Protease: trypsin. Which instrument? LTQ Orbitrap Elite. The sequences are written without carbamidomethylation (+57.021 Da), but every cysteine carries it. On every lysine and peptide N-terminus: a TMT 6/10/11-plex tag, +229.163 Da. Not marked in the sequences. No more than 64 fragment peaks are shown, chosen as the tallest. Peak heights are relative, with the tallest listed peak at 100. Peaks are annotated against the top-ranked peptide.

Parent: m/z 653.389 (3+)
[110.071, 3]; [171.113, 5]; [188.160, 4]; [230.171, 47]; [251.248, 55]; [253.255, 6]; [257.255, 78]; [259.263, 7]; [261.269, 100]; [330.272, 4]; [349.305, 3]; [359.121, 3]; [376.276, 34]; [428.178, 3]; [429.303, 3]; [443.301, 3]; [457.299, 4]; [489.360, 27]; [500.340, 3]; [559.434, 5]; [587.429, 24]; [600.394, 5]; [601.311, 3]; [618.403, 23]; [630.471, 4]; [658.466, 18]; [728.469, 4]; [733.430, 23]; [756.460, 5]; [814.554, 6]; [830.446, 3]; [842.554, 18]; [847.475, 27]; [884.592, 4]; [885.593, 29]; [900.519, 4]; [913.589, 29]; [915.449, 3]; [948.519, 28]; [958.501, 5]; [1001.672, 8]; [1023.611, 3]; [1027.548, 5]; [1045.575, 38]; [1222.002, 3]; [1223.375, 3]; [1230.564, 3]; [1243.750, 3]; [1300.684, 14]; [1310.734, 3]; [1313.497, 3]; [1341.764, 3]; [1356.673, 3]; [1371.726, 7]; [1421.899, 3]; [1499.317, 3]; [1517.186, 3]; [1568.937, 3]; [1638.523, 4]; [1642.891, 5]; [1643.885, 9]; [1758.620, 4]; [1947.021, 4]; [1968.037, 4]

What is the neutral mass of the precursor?
The m/z less the proton mass (1.00728), all multiplied by 3, is 1957.145 Da.

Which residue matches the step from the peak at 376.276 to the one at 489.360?
Taking the difference yields 113.084, in agreement with leucine or isoleucine (L/I), residue mass 113.084.

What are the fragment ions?
376.276 = y1 +K, 489.360 = y2 +L, 618.403 = y3 +E, 733.430 = y4 +D, 847.475 = y5 +N, 948.519 = y6 +T, 1045.575 = y7 +P, 1371.726 = y11, 587.429 = b1 +K, 658.466 = b2 +A, 842.554 = b4 +PS, 913.589 = b5 +A, 457.299 = b5++, 600.394 = y3-H2O, 830.446 = y5-NH3, 559.434 = a1, 630.471 = a2, 814.554 = a4, 885.593 = a5, 359.121 = int NDE, 428.178 = int PTND, 230.171 = intact tag

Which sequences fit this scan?
KAPSAPTNDELK (0.99)

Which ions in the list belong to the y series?
y1, y2, y3, y4, y5, y6, y7 and y11.

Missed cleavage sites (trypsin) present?
Yes; the enzyme missed 1, after K1.